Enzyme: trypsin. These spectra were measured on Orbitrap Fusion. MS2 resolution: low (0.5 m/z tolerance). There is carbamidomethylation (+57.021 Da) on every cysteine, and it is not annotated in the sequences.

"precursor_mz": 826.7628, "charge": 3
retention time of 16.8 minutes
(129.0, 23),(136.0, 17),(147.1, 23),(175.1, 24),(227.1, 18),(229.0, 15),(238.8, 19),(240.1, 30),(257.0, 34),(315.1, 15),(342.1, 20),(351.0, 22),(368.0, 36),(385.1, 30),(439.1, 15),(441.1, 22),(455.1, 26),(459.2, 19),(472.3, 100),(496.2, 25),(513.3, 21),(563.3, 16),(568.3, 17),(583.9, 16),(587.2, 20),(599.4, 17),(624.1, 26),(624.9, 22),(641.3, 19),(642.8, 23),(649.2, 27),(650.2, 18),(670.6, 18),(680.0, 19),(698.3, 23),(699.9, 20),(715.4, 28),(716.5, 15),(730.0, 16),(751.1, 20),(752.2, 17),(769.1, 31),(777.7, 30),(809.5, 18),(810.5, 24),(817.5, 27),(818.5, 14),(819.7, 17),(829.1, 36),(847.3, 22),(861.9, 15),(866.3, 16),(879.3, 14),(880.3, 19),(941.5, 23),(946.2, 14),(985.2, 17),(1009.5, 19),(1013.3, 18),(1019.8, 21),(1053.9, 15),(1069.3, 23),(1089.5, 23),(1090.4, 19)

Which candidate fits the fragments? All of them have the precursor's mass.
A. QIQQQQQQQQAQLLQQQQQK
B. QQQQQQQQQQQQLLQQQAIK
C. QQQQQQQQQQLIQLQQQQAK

B, QQQQQQQQQQQQLLQQQAIK.

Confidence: very strong
Peak assignments:
y1	147.1
y4	459.2
y5	587.2
y6	715.4
y8	941.5
y10(2+)	599.4
b2	257.0
b3	385.1
y7-18	810.5
b2-17	240.1
b3-17	368.0
b4 or b8(2+)	513.3
b5 or b10(2+)	641.3
b12(2+) or b6	769.1
y6 iso1	716.5